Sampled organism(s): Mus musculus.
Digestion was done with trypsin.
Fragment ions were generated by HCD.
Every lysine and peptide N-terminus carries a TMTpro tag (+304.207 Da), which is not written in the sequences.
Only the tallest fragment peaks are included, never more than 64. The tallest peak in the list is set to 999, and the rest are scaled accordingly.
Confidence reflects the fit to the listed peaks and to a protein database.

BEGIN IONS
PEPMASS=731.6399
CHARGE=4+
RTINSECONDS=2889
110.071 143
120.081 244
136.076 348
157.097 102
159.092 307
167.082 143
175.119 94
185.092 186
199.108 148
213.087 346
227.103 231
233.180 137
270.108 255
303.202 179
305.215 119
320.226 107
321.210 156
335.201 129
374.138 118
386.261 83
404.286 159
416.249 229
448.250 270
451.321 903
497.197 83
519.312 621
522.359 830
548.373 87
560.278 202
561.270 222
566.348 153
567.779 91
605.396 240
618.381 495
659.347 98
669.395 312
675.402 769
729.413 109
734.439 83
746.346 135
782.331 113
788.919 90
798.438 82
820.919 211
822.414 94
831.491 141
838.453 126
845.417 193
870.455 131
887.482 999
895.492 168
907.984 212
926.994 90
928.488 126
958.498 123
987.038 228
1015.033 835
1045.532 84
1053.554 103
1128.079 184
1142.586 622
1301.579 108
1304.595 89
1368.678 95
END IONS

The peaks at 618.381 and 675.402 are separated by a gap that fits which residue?
A gap of 57.021 fits glycine (G), residue mass 57.021.

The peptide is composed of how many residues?
It has 21 residues.

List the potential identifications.
VDVGPDPSLVYRPDVDPEM[+15.9949]AK - 99%

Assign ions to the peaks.
451.321 = y1 +K, 522.359 = y2 +A, 669.395 = y3 +M[+15.9949], 335.201 = y3++, 798.438 = y4 +E, 895.492 = y5 +P, 448.250 = y5++, 820.919 = y11++, 870.455 = y12++ +V, 926.994 = y13++ +L, 404.286 = b1 +V, 519.312 = b2 +D, 618.381 = b3 +V, 675.402 = b4 +G, 887.482 = b6 +PD, 907.984 = b14++, 1015.033 = b16++ +VD, 1128.079 = b18++ +PE, 605.396 = y3-CH4SO, 303.202 = y3-CH4SO++, 734.439 = y4-CH4SO, 831.491 = y5-CH4SO, 416.249 = y5-CH4SO++, 788.919 = y11-CH4SO++, 838.453 = y12-CH4SO++, 1053.554 = b8-H2O, 157.097 = VG internal, 167.082 = PS-H2O internal, 185.092 = PS internal, 199.108 = PE-CO internal, 213.087 = PD internal, 227.103 = PE internal, 270.108 = GPD internal, 374.138 = PEM[+15.9949] internal, 136.076 = immonium Y, 305.215 = whole tag

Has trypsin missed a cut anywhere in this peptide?
None present.

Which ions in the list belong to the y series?
y1, y2, y3, y4, y5, y11, y12 and y13.